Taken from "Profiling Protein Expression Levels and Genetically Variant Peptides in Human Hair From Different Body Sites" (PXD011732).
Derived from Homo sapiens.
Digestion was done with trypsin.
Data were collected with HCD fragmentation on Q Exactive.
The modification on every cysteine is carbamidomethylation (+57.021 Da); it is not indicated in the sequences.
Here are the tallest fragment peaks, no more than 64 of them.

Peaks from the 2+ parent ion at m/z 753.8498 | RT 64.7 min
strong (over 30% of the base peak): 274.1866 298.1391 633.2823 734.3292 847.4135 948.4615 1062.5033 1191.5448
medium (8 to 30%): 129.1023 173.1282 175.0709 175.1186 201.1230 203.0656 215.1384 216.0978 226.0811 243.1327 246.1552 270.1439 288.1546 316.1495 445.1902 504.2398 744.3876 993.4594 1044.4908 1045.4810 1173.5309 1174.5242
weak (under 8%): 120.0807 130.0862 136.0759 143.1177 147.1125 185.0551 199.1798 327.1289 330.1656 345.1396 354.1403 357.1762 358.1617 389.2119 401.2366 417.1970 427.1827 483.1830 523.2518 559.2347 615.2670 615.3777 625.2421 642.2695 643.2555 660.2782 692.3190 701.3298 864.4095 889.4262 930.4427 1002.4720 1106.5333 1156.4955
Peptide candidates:
- DSLENTLTET[Formyl]EAR (90%)
Formula: C60H99N17O28
Calculated mass: 1505.6845 Da
Mass error: +0.3 ppm
Intensity explained: 80%
Backbone bonds with an ion: 10 of 12
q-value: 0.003
Stretches of unproven order: D1-S2, T10-E11
Peak labels: 173.1282 internal-SL-28, 175.0709 a(2), 175.1186 y(1), 185.0551 b(2)-18, 201.1230 internal-SL, 203.0656 b(2), 215.1384 internal-TL, 216.0978 internal-NT, 243.1327 internal-LE, 246.1552 y(2), 288.1546 a(3), 298.1391 b(3)-18, 316.1495 b(3), 327.1289 internal-ENT-18, 330.1656 internal-SLE, 345.1396 internal-ENT, 357.1762 internal-LEN, 417.1970 a(4), 427.1827 b(4)-18, 445.1902 b(4), 504.2398 y(4), 559.2347 b(5), 615.2670 y(5)-18, 633.2823 y(5), 642.2695 b(6)-18, 643.2555 b(6)-17, 660.2782 b(6), 734.3292 y(6), 847.4135 y(7), 930.4427 y(8)-18, 948.4615 y(8), 1044.4908 y(9)-18, 1045.4810 y(9)-17, 1062.5033 y(9), 1173.5309 y(10)-18, 1174.5242 y(10)-17, 1191.5448 y(10)